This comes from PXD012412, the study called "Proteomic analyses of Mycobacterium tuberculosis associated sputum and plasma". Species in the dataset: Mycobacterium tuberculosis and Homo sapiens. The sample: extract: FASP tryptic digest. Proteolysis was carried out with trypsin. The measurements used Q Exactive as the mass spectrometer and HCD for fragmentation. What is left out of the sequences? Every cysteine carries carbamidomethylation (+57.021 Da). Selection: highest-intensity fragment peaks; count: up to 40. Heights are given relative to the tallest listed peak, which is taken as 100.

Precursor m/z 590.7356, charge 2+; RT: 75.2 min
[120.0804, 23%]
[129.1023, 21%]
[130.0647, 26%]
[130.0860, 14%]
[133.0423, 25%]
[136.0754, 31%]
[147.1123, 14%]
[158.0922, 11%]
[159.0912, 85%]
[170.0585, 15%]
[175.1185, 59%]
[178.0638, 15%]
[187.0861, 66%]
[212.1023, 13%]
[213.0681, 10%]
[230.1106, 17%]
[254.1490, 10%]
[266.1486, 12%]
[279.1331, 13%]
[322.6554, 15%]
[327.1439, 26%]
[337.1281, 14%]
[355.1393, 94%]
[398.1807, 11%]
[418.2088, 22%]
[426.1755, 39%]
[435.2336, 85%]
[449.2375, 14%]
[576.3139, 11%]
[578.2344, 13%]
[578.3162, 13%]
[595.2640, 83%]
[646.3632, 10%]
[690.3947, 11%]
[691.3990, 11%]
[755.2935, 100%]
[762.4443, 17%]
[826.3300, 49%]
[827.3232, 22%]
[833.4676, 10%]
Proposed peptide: [Gln->pyro-Glu]-QGWACCPYR
Probability correct: 0.99
Chemical formula: C51H69N15O14S2
Theoretical neutral mass: 1179.4590 Da
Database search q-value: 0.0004
Protein: Progranulin (GRN, P28799)
Location: 539-547
Fragment annotation:
[120.0804, 23%] <n/a>
[129.1023, 21%] <n/a>
[130.0647, 26%] <n/a>
[130.0860, 14%] <n/a>
[133.0423, 25%] <imm(C(cam))>
[136.0754, 31%] <imm(Y)>
[147.1123, 14%] <n/a>
[158.0922, 11%] <y1-NH3>
[159.0912, 85%] <imm(W)>
[170.0585, 15%] <n/a>
[175.1185, 59%] <y1>
[178.0638, 15%] <n/a>
[187.0861, 66%] <n/a>
[212.1023, 13%] <n/a>
[213.0681, 10%] <n/a>
[230.1106, 17%] <n/a>
[254.1490, 10%] <n/a>
[266.1486, 12%] <n/a>
[279.1331, 13%] <n/a>
[322.6554, 15%] <n/a>
[327.1439, 26%] <a3>
[337.1281, 14%] <b3-H2O>
[355.1393, 94%] <b3>
[398.1807, 11%] <a4>
[418.2088, 22%] <y3-NH3>
[426.1755, 39%] <b4>
[435.2336, 85%] <y3>
[449.2375, 14%] <n/a>
[576.3139, 11%] <n/a>
[578.2344, 13%] <y4-NH3>
[578.3162, 13%] <n/a>
[595.2640, 83%] <y4>
[646.3632, 10%] <n/a>
[690.3947, 11%] <n/a>
[691.3990, 11%] <n/a>
[755.2935, 100%] <y5>
[762.4443, 17%] <n/a>
[826.3300, 49%] <y6>
[827.3232, 22%] <n/a>
[833.4676, 10%] <n/a>